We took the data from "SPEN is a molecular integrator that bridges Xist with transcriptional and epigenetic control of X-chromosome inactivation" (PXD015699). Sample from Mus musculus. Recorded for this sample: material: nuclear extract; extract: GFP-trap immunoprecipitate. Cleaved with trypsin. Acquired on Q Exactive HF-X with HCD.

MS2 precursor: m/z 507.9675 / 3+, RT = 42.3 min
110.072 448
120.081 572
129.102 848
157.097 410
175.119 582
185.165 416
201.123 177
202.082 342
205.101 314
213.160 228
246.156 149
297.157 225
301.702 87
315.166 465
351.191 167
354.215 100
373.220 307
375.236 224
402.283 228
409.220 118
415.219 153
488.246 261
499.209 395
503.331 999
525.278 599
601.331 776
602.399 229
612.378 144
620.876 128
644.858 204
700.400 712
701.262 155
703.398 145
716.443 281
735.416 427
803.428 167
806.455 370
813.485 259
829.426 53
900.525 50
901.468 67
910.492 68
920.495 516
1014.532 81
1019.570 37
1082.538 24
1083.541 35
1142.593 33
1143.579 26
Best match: (pyro)-QGLSRPLANVTVRK [very high, 99%]
Modified residues: cyclisation to pyroglutamate on the N-terminus; Molecular formula: C66H116N22O19; Protein: Cytoskeleton-associated protein 2 (Ckap2, Q3V1H1); Precursor neutral mass: 1520.881 Da
Annotated peaks: {"503.331": "y4+", "129.102": "y1-H2O+", "525.278": "b5+", "920.495": "b9+", "315.166": "NVT internal", "735.416": "b7+", "806.455": "b8+", "716.443": "y6+", "602.399": "y5+", "402.283": "y3+", "297.157": "NVT-H2O internal", "620.876": "y11++", "301.702": "y5++", "1019.570": "b10+"}